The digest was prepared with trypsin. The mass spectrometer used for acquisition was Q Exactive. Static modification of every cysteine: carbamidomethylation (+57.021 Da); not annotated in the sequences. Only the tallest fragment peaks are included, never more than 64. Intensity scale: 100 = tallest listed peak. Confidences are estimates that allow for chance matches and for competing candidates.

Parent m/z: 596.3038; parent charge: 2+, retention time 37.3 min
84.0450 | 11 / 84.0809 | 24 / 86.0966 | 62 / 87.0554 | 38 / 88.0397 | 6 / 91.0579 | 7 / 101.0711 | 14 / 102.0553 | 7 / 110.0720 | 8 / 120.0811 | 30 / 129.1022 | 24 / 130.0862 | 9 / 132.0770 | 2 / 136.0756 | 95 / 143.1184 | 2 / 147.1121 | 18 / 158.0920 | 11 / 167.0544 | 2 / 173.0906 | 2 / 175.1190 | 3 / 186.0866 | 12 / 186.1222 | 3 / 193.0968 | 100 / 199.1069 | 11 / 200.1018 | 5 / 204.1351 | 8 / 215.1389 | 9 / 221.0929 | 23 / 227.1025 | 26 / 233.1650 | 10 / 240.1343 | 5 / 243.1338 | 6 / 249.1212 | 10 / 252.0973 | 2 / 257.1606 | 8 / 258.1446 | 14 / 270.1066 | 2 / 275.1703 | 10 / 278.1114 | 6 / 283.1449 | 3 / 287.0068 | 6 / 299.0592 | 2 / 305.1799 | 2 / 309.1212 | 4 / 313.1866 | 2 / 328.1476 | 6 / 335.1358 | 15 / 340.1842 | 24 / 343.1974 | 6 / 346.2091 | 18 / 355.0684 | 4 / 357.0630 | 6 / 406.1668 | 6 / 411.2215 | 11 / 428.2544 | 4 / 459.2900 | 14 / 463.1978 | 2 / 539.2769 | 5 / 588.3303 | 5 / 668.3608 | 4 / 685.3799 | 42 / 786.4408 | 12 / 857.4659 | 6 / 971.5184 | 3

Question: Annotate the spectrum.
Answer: 147.11 (y1 +K), 275.17 (y2 +Q), 346.21 (y3 +A), 459.29 (y4 +L), 588.33 (y5 +E), 685.38 (y6 +P), 343.20 (y6²⁺), 786.44 (y7 +T), 857.47 (y8 +A), 971.52 (y9 +N), 221.09 (b2 +GY), 335.14 (b3 +N), 406.17 (b4 +A), 129.10 (y1-H2O), 130.09 (y1-NH3), 257.16 (y2-H2O), 258.14 (y2-NH3), 668.36 (y6-NH3), 193.10 (a2), 158.09 (int(NA-CO)), 173.09 (int(AT)), 186.09 (int(NA)), 199.11 (int(TP)), 200.10 (int(AQ)), 215.14 (int(EL-CO)), 227.10 (int(PE)), 243.13 (int(EL)), 278.11 (int(YN)), 313.19 (int(LAQ)), 328.15 (int(TPE)), 340.18 (int(PEL)), 411.22 (int(PELA)), 539.28 (int(PELAQ)), 84.05 (imm(E-H2O)), 84.08 (imm(K-NH3)), 86.10 (imm(L/I)), 87.06 (imm(N)), 101.07 (imm(Q)), 102.06 (imm(E)), 136.08 (imm(Y))

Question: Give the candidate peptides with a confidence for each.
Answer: GYNATPELAQK (confidence 99%)

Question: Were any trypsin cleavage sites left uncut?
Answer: No.

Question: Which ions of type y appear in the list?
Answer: y1, y2, y3, y4, y5, y6, y7, y8 and y9.

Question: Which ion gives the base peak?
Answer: The peak at m/z 193.0968 is the ion a2, which here means the first 2 residues (GY), charge 1+, minus CO.